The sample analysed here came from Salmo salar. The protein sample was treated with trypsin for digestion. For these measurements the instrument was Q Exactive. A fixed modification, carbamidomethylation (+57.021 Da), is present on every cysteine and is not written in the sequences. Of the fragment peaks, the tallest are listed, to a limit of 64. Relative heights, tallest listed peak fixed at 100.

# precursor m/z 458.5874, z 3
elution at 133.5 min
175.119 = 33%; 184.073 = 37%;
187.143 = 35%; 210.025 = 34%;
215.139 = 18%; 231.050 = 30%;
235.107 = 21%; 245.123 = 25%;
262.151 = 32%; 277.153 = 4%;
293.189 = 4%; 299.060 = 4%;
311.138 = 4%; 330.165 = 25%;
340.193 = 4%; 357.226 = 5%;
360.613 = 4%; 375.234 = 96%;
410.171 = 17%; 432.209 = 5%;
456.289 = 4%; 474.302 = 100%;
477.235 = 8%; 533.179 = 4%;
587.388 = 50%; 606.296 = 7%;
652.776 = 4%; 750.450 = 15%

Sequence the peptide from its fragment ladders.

Taking the precursor at m/z 458.5874 with its charge of 3+, we get a neutral mass of 1372.740 Da.

From a start of water plus a proton (19.018), the y ions read from the C-terminal end:
y1 175.119: +156.101 = R
y2 262.151: +87.032 = S
y3 375.234: +113.083 = L/I
y4 474.302: +99.068 = V
y5 587.388: +113.086 = L/I
y6 750.450: +163.062 = Y
Taking the last y ion from MH+ leaves 623.30 = a gap of unknown composition

The b ladder begins at 1.007 (a proton) and is read from the N-terminus:
b2 215.139: +214.132 = possibly L/I + T
b3 330.165: +115.026 = D
b4 477.235: +147.070 = F

The complement of y 750.450 lies 147.07 from b 477.235: F

The steps fix <214.132>DFFYLVLSR, where a mass stands for residues that they leave open. Any L could be I.

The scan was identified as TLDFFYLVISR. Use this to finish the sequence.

214.132: TL, 214.132 by calculation
Whole peptide: calculated 1372.739 Da, measured 1372.740.

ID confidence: 99%
Annotation:
mz,ion
175.12,y1+
262.15,y2+
375.23,y3+
474.30,y4+
587.39,y5+
750.45,y6+
215.14,b2+
330.17,b3+
477.24,b4+
245.12,y2-NH3+
357.23,y3-H2O+
456.29,y4-H2O+
606.30,b5-H2O+
187.14,a2+
277.15,int YL
311.14,int FY
410.17,int DFF